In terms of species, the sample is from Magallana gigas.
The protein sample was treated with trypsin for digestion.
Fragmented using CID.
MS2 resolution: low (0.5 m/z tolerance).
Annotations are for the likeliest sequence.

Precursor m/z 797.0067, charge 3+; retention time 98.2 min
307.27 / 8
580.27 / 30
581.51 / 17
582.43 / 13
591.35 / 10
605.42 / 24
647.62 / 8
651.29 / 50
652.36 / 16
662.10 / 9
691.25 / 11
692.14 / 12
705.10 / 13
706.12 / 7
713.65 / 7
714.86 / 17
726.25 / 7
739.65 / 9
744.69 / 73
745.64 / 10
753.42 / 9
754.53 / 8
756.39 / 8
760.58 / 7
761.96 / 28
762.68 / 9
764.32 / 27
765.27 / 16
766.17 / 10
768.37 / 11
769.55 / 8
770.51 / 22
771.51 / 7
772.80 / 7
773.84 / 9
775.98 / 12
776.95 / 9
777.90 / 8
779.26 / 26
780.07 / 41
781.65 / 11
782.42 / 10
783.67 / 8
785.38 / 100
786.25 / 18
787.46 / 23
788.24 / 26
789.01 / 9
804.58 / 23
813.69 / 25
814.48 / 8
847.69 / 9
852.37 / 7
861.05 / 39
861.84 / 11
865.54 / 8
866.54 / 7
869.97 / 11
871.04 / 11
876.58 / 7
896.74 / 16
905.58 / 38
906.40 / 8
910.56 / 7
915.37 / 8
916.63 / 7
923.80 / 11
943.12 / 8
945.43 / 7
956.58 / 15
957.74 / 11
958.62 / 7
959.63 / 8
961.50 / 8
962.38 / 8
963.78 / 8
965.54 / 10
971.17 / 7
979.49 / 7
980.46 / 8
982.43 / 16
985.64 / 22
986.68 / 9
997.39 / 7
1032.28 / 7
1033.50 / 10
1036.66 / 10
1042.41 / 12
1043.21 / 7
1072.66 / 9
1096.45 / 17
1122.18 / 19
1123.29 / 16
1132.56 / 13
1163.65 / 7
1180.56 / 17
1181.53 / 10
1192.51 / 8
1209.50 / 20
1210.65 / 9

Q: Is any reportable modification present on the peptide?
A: Yes. Modification(s): carbamidomethylation on C4, carbamidomethylation on C7, carbamidomethylation on C19 and carbamidomethylation on C21.

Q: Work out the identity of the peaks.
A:
ion	m/z
y5	651.29
b17-H2O(2+)	861.05
b18(2+)	905.58
y4	580.27
b7 or y6	764.32
y15(2+) or b16(2+)	813.69
b11(2+)	605.42
b19(2+)	985.64
b11	1209.50
y11	1180.56
b10	1096.45
y5+i	652.36
b9	982.43
b17(2+)	869.97
y18(2+)	965.54
y11+i	1181.53
b11+i	1210.65
y8-H2O	961.50
y7	865.54
y12(2+)	647.62
y2	307.27
y8	979.49

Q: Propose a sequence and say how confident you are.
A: EGIC(cam)GSC(cam)SMNIGGSNTLAC(cam)LC(cam)K (prob. 99%)

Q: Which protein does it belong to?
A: Succinate dehydrogenase [ubiquinone] iron-sulfur subunit, mitochondrial (A0A8W8KI85), residues 94 to 115; it is shared, with other genes numbering 5.